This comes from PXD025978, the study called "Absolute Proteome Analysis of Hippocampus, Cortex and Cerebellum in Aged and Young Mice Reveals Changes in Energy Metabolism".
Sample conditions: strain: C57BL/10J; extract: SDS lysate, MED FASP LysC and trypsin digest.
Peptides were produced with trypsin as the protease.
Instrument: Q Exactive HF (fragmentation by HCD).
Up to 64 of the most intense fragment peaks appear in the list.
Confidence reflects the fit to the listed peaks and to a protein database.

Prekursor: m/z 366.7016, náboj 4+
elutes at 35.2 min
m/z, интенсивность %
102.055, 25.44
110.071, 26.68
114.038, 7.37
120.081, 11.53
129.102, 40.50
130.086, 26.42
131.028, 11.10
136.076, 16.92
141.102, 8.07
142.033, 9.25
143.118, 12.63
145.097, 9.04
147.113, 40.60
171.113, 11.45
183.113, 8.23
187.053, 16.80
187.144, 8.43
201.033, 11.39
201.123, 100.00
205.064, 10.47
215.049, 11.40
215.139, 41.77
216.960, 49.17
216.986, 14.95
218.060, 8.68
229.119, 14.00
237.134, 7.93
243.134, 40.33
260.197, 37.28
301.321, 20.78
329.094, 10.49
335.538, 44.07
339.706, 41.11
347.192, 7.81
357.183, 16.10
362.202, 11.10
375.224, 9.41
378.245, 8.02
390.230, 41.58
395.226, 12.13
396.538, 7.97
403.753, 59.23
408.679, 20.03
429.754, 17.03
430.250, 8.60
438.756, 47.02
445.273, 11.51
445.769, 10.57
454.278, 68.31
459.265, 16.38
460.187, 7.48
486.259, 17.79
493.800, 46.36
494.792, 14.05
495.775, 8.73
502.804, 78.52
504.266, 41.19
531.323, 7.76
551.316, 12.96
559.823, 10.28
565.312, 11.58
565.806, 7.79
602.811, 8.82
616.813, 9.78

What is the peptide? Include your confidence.
LECNPTARIYRK
P(correct): 99%

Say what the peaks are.
mz,ion
502.80,y8++
454.28,y7++
403.75,y6++
493.80,y8-H2O++
335.54,y8+++
215.14,a2+
147.11,y1+
129.10,y1-H2O+
243.13,b2+
130.09,y1-NH3+
102.06,imm E
136.08,imm Y
551.32,y9-NH3++
445.27,y7-H2O++
445.77,y7-NH3++
559.82,y9++
602.81,y10-NH3++
460.19,b4+

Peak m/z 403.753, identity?
Peak at m/z 403.753, assigned y6++: the last 6 residues (ARIYRK), charge 2+.

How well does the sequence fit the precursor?
The deviation from the calculated m/z of 366.7001 is +4.0 ppm.

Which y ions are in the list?
y1, y6, y7, y8 and y9.